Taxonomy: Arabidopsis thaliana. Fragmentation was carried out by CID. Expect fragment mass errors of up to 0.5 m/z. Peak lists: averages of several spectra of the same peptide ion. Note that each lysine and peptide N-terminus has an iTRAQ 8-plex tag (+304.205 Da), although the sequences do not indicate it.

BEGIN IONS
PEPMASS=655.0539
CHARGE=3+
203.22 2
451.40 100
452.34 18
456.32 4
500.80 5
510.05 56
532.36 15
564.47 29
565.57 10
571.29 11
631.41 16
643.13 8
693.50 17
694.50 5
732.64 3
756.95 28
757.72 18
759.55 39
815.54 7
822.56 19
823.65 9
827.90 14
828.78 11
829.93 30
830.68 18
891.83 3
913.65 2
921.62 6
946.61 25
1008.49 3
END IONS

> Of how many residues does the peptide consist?
The peptide is 11 residues long.

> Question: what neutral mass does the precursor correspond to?
Neutral mass: 1962.140 Da; formula: (m/z − 1.00728) × 3.

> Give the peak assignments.
y_1 451.40 | y_1 iso1 452.34 | y_6-18(2+) 500.80 | y_6(2+) 510.05 | b_2 532.36 | y_2 564.47 | y_2 iso1 565.57 | b_7(2+) 571.29 | b_3 631.41 | y_3 693.50 | y_3 iso1 694.50 | b_10(2+) 756.95 | b_4 759.55 | y_4 822.56 | y_4 iso1 823.65 | y_5 921.62

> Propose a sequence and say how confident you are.
NLVQWPVEEIK
Confidence: 0.99
Other contenders: nothing close